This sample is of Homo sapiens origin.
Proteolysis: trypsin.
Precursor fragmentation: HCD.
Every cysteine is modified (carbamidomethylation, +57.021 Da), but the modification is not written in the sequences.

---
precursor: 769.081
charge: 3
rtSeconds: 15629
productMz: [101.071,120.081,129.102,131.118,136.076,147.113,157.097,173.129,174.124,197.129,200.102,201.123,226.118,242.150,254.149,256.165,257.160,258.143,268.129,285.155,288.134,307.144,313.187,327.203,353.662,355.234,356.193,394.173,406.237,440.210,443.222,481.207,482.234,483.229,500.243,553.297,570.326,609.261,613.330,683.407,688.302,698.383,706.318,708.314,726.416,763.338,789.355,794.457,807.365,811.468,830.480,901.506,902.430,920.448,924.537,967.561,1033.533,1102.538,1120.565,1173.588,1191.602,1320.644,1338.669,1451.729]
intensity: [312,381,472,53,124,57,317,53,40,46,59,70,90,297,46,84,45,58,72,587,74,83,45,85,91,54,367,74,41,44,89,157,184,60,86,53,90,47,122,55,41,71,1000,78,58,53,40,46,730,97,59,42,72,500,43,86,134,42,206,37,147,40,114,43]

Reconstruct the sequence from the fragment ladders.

The neutral mass calculated from the precursor m/z 769.081 and charge 3+ is 2304.221 Da.

Take water plus a proton (19.018) as the start and read the y series from the C-terminus:
y1 147.113: +128.095 = K
y2 307.144: +160.031 = C(+57.02)
y3 394.173: +87.029 = S
y4 481.207: +87.034 = S
y5 609.261: +128.054 = Q
y6 706.318: +97.057 = P
y7 807.365: +101.047 = T
y8 920.448: +113.083 = L/I
y9 1033.533: +113.085 = L/I
y10 1120.565: +87.032 = S
y11 1191.602: +71.037 = A
y12 1338.669: +147.067 = F
MH+ - last y ion: 966.56 = a gap, not read here

b series read N-terminus first; origin at a proton (1.007):
b ion 157.097: +156.090 = possibly R, or G + V (order not shown)
b ion 285.155: +128.058 = Q
b ion 356.193: +71.038 = A
b ion 443.222: +87.029 = S
b ion 500.243: +57.021 = G
b ion 613.330: +113.087 = L/I
b ion 726.416: +113.086 = L/I
b ion 967.561: +241.145 = possibly L/I + Q (order not shown)

Reading, N- to C-terminus: [156.090 Da]QASGLL[241.145 Da]FASLLTPQSSCK (unresolved stretches are given as masses). Leu and Ile weigh the same, so both are written L.

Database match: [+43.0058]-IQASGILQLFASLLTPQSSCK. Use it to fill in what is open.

156.090 = [+43.0058]-I (calculated 156.090)
241.145 = QL (calculated 241.143)
Calculated mass 2304.215 Da; observed 2304.221 Da.

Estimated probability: 0.99
Annotation: 101.071 immonium Q, 120.081 immonium F, 129.102 a1, 147.113 y1, 157.097 b1, 173.129 int(SL-28), 200.102 int(QA), 201.123 int(SL), 226.118 int(PQ), 242.150 int(LQ), 257.160 a2, 258.143 int(SGI), 268.129 b2-17, 285.155 b2, 307.144 y2, 353.662 y6(2+), 355.234 int(ILQ), 356.193 b3, 394.173 y3, 443.222 b4, 481.207 y4, 482.234 b5-18, 500.243 b5, 609.261 y5, 613.330 b6, 688.302 y6-18, 706.318 y6, 726.416 b7, 789.355 y7-18, 807.365 y7, 902.430 y8-18, 920.448 y8, 967.561 b9, 1033.533 y9, 1120.565 y10, 1173.588 y11-18, 1191.602 y11, 1338.669 y12